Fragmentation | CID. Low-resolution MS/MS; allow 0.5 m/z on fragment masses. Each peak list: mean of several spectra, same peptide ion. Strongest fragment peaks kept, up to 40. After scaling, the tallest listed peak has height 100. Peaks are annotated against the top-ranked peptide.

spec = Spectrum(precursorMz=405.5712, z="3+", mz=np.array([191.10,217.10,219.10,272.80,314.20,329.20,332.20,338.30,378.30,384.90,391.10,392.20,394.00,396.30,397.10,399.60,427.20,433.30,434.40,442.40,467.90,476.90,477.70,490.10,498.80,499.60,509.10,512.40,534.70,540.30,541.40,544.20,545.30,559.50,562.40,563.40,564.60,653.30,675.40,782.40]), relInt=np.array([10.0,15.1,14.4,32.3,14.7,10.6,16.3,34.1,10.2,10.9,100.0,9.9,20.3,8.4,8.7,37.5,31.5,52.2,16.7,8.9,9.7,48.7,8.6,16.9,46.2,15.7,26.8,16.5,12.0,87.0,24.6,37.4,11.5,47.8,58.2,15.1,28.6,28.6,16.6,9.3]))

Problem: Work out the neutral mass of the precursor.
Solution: M = (m/z − 1.00728) × 3 = 1213.692 Da.

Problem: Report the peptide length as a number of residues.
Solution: Its length is 11 residues.

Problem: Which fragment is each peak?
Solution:
  540.30 b5
  562.40 y5
  433.30 y4
  559.50 y10^2
  399.60 precursor-18^3
  338.30 y6^2
  427.20 b4
  653.30 b6
  509.10 y9^2
  541.40 b5 M+1
  434.40 y4 M+1
  675.40 y6
  332.20 y3
  563.40 y5 M+1
  217.10 y4^2
  314.20 b3 or y3-18
  534.70 b10^2
  329.20 y6-18^2
  782.40 b7
  442.40 b8^2 or y8-18^2

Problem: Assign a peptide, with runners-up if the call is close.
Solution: PTDLLLETGKK
Assignment confidence: confident